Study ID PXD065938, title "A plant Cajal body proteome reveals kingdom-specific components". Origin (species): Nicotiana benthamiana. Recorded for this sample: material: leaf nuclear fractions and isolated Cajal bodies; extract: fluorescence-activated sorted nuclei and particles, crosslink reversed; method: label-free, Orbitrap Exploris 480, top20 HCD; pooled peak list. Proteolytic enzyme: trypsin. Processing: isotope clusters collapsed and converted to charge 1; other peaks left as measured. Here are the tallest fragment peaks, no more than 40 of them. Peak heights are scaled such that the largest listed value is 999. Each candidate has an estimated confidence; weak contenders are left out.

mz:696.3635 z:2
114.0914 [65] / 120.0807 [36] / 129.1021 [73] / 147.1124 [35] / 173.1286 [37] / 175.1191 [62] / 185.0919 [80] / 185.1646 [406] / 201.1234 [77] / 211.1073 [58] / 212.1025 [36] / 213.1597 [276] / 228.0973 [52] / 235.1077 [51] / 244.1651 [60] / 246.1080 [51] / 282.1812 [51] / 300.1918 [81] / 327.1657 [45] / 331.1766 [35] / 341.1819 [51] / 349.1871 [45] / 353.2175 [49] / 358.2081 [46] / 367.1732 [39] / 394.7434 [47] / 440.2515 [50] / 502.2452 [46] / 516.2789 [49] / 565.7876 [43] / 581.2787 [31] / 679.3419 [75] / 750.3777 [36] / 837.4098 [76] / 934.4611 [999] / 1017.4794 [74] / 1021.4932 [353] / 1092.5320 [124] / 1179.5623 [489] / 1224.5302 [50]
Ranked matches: {"VLSASPSAYSANPK": 0.99}
Chemical formula: C61H98N16O21 | Theoretical neutral mass: 1390.7092 Da | Precursor error: +2.3 ppm | Share of listed intensity explained: 87% | Bond coverage: 11 of 13
What each peak is: 147.1124 (y1), 244.1651 (y2), 358.2081 (y3), 516.2789 (y5), 679.3419 (y6), 750.3777 (y7), 837.4098 (y8), 934.4611 (y9), 1021.4932 (y10), 1092.5320 (y11), 1179.5623 (y12), 213.1597 (b2), 300.1918 (b3), 129.1021 (y1-H2O), 341.1819 (y3-NH3), 502.2452 (y10-H2O++), 581.2787 (y12-H2O++), 282.1812 (b3-H2O), 353.2175 (b4-H2O), 440.2515 (b5-H2O), 185.1646 (a2), 173.1286 (int(LS-CO)), 185.0919 (int(SP)), 201.1234 (int(LS)), 212.1025 (int(NP)), 228.0973 (int(SAS-H2O)), 235.1077 (int(AY)), 246.1080 (int(SAS))